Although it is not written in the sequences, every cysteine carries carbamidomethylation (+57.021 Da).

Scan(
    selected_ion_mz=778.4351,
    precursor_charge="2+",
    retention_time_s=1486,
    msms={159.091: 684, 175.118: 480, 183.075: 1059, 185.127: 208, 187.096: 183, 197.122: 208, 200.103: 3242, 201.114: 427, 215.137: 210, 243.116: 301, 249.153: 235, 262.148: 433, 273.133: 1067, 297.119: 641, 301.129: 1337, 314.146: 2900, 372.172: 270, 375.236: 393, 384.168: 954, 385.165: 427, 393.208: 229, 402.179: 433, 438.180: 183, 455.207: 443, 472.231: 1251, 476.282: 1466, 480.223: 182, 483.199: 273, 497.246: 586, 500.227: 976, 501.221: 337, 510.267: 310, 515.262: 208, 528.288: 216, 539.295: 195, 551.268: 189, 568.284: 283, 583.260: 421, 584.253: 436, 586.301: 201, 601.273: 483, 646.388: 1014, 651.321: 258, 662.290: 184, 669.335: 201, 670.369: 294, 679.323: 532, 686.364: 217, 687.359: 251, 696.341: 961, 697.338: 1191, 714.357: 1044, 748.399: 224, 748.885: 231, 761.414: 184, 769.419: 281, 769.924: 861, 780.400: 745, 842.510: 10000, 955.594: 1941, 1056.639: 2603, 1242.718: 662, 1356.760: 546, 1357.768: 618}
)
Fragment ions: 175.12 [y(1) +R]; 262.15 [y(2) +S]; 375.24 [y(3) +L]; 476.28 [y(4) +T]; 646.39 [y(6) +GI]; 842.51 [y(8) +PV]; 955.59 [y(9) +L]; 1056.64 [y(10) +T]; 1242.72 [y(11) +W]; 1356.76 [y(12) +N]; 200.10 [b(2) +AQ]; 314.15 [b(3) +N]; 500.23 [b(4) +W]; 601.27 [b(5) +T]; 714.36 [b(6) +L]; 670.37 [y(12)-NH3++]; 183.08 [b(2)-NH3]; 297.12 [b(3)-NH3]; 483.20 [b(4)-NH3]; 583.26 [b(5)-H2O]; 696.34 [b(6)-H2O]; 472.23 [a(4)]; 686.36 [a(6)]; 769.92 [precursor-NH3++]; 215.14 [int(TL)]; 273.13 [int(NW-CO)]; 301.13 [int(NW)]; 384.17 [int(NWT-H2O)]; 402.18 [int(NWT)]; 515.26 [int(NWTL)]; 159.09 [immonium W]; 1357.77 [y(12) iso1]
Interpretation: AQNWTLPVGITLSR (high)
Mods: none
Calculated mass: 1554.8518 Da
Error: +2.5 ppm
Intensity explained: 79%
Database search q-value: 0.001
Neutral mass: 1554.856 Da

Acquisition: The sample is from Akkermansia muciniphila ATCC BAA-835. Recorded for this sample: strain: ATCC BAA-835; material: whole cells. The digesting enzyme was trypsin.